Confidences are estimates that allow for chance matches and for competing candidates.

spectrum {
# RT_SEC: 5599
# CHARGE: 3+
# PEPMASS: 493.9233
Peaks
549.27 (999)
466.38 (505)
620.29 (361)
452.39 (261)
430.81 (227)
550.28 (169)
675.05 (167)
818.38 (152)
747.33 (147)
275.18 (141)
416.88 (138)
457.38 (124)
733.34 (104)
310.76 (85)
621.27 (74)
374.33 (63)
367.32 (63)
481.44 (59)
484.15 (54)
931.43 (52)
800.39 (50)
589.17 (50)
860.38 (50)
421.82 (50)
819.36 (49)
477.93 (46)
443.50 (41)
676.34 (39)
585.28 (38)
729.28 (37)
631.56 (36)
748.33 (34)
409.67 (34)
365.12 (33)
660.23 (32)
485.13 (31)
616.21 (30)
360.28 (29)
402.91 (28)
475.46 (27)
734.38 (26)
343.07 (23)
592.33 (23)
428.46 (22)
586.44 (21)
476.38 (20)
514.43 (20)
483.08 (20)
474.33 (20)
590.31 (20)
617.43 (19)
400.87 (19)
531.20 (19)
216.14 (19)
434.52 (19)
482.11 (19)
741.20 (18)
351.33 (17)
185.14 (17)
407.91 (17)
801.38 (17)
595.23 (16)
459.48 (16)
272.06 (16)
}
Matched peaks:
y3 365.12
y5 549.27
y5 2+ 275.18
y6 620.29
y6 2+ 310.76
y7 733.34
y7 2+ 367.32
y8 2+ 402.91
y13 2+ 675.05
b5 589.17
b6 676.34
b7 747.33
b7 2+ 374.33
b8 860.38
b8 2+ 430.81
b9 931.43
b9 2+ 466.38
b7-H2O 729.28
b9-H2O 2+ 457.38
y5 M+1 550.28
b5 M+1 590.31
y6 M+1 621.27
y7 M+1 734.38
b7 M+1 748.33
Proposed sequence: MSKEISALAPSSMK
Reliability: 99%
Next best: none in contention
Intensity explained: 70%
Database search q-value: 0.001
Neutral mass: 1478.748 Da
Residues the ladder does not order: S2-I5, P10-S11, S12-K14

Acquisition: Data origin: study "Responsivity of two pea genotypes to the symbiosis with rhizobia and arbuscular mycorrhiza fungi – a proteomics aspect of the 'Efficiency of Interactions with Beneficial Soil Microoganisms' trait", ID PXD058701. Species sampled: Lathyrus oleraceus. The sample: strain: k-8274 (cv. Vendevil, highly responsive); material: root; treatment: Rhizobium leguminosarum bv. viciae RCAM 1026 + arbuscular mycorrhizal fungi; time: 4 weeks growth; medium: non-sterile soil. The digesting enzyme was trypsin. Acquisition: CID on LTQ Orbitrap. Fragment tolerance: 0.5 m/z.